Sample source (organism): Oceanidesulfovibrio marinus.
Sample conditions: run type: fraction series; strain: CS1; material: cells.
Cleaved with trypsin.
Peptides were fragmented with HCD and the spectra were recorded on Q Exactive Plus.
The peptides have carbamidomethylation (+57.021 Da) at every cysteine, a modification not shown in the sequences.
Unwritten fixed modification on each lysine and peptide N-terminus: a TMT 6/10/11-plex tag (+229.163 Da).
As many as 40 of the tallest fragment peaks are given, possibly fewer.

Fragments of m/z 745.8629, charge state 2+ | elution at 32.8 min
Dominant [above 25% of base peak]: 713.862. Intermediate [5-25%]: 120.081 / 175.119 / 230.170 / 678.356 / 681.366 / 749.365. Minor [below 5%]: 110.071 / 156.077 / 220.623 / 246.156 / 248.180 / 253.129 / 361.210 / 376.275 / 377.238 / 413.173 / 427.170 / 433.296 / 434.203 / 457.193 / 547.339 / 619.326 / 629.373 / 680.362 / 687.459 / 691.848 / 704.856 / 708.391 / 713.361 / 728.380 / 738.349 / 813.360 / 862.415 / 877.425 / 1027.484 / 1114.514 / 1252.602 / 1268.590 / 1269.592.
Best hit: M[Oxidation]SSFDQVFER
Chance of being right: 0.90
Other candidates: n/a
Monoisotopic mass: 1489.7074 Da
Error: +2.6 ppm
Share of listed intensity explained: 64%
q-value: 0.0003
Protein match: Helix-turn-helix transcriptional regulator (DQK91_01655, A0A6P1ZLK0)
Residues: 1-10
Precursor neutral mass: 1489.711 Da
Order not shown by the fragments: S3-D5, Q6-E9
Identified fragments:
120.081  imm. F
175.119  y1
230.170  cleaved tag
434.203  y3-NH3
678.356  y5
713.862  parent-CH4SO++
749.365  b5-CH4SO
813.360  b5
877.425  b6-CH4SO
1027.484  y8
1114.514  y9
1252.602  b9-CH4SO